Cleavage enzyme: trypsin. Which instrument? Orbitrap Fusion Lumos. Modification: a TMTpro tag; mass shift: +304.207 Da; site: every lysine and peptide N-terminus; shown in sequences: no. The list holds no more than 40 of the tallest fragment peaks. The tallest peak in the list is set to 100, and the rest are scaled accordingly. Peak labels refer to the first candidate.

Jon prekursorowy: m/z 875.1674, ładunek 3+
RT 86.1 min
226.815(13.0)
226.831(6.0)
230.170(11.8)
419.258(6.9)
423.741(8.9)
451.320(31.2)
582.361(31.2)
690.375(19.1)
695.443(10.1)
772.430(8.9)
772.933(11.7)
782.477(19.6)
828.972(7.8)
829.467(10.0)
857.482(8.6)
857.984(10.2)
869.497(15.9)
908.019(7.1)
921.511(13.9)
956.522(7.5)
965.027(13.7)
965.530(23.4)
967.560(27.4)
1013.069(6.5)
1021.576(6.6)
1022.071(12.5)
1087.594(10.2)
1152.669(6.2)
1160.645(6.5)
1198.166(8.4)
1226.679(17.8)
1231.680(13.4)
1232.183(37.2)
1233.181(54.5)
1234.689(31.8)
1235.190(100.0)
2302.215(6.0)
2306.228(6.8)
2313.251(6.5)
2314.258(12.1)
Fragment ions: 451.320: y1 +K; 582.361: y2 +M; 695.443: y3 +L; 782.477: y4 +S; 967.560: y6 +GQ; 419.258: b1 +N; 690.375: b4 +VGD; 423.741: b5++ +R; 772.430: b11++; 828.972: b12++ +L; 857.482: b13++ +G; 921.511: b14++ +Q; 965.027: b15++ +S; 1021.576: b16++ +L; 1152.669: b8-NH3; 956.522: b15-NH3++; 869.497: prec-NH3+++; 772.933: b11++ isotope; 829.467: b12++ isotope; 857.984: b13++ isotope; 965.530: b15++ isotope; 1022.071: b16++ isotope
First choice: NVGDRPLLWSTLGQSLMK
Confidence in the match: almost certain
Modified residues: only the fixed ones | Chemical formula: C105[13C]14H197N27[15N]4O32S | Calculated mass: 2622.4813 Da | Mass error: -0.3 ppm | Share of listed intensity explained: 47% | Bond coverage: 10 of 17